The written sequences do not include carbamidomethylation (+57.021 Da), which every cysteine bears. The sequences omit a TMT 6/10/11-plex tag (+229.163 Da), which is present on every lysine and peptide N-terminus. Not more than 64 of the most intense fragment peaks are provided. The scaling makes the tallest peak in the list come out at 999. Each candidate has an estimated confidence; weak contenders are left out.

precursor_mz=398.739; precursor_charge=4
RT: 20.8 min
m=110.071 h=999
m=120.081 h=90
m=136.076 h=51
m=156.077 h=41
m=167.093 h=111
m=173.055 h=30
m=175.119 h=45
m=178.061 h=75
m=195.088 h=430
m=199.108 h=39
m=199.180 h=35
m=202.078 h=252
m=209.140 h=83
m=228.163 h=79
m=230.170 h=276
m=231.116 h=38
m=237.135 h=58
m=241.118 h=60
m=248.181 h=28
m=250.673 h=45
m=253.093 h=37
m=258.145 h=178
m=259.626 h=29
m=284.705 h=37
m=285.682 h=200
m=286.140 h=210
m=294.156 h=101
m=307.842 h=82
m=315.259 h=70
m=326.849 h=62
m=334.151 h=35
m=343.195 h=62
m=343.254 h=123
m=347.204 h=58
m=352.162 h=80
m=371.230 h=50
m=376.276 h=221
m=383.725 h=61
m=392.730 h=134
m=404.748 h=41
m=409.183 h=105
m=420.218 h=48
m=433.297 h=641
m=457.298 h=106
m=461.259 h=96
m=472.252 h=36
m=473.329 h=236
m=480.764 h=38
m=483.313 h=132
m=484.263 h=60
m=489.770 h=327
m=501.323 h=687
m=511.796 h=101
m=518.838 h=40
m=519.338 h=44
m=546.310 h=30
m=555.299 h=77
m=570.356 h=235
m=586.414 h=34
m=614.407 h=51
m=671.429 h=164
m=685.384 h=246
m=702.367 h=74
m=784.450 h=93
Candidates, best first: {"IGTIGHVDHGK": "very strong, 99%"}
Modifications: only the fixed ones
Formula: C65[13C]8H120N18[15N]2O19
Theoretical neutral mass: 1590.9248 Da
Explained intensity: 76%
Precursor neutral mass: 1590.927 Da
Residues the ladder does not order: G2-T3
Fragment matches:
376.276 → y1
433.297 → y2
570.356 → y3
285.682 → y3 2+
685.384 → y4
343.195 → y4 2+
784.450 → y5
392.730 → y5 2+
461.259 → y6 2+
307.842 → y6 3+
489.770 → y7 2+
326.849 → y7 3+
546.310 → y8 2+
343.254 → b1
501.323 → b3
614.407 → b4
671.429 → b5
404.748 → b6 2+
511.796 → b8 2+
383.725 → y5-H2O 2+
480.764 → y7-H2O 2+
483.313 → b3-H2O
315.259 → a1
473.329 → a3
586.414 → a4
167.093 → internal GH-CO
195.088 → internal GH
209.140 → internal HV-CO
237.135 → internal HV
253.093 → internal DH
294.156 → internal GHV
352.162 → internal HVD
409.183 → internal GHVD
110.071 → immonium H
230.170 → whole tag

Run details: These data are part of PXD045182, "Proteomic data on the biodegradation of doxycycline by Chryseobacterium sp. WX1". The sample originates from Chryseobacterium sp. P567. The protease used was trypsin. These are HCD spectra acquired on Orbitrap Exploris 480.